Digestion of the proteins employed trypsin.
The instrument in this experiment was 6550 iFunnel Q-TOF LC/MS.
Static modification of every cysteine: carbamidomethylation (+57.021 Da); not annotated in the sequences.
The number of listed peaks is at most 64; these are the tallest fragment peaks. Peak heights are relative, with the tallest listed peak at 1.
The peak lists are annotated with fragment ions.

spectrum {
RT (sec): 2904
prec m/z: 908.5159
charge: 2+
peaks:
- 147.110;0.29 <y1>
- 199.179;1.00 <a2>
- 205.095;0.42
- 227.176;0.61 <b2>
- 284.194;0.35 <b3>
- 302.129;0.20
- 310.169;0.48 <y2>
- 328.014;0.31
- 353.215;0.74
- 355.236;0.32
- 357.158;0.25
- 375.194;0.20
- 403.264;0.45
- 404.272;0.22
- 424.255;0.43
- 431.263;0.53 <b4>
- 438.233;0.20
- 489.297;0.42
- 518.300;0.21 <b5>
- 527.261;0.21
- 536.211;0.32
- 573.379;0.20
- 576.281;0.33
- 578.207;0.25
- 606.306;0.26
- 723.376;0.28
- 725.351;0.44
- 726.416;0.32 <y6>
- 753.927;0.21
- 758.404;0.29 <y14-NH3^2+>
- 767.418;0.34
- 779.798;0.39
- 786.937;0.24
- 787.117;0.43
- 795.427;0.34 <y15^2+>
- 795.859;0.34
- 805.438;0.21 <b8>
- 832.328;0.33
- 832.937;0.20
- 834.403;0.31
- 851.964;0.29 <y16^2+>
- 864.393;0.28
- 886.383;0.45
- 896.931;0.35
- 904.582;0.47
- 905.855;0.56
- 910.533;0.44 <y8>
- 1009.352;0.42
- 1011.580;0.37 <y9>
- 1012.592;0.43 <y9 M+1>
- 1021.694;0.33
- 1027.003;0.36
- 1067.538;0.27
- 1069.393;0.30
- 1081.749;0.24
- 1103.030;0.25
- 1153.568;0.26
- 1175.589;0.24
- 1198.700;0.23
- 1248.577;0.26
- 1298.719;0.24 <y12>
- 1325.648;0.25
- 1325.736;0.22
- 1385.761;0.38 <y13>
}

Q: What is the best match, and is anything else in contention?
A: IIGFSTSVTALGFVLYK (confidence 99%)

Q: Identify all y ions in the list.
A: y1, y2, y6, y8, y9, y12, y13, y15 and y16.

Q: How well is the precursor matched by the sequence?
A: Compared with the calculated m/z (908.5164), the error amounts to -0.5 ppm.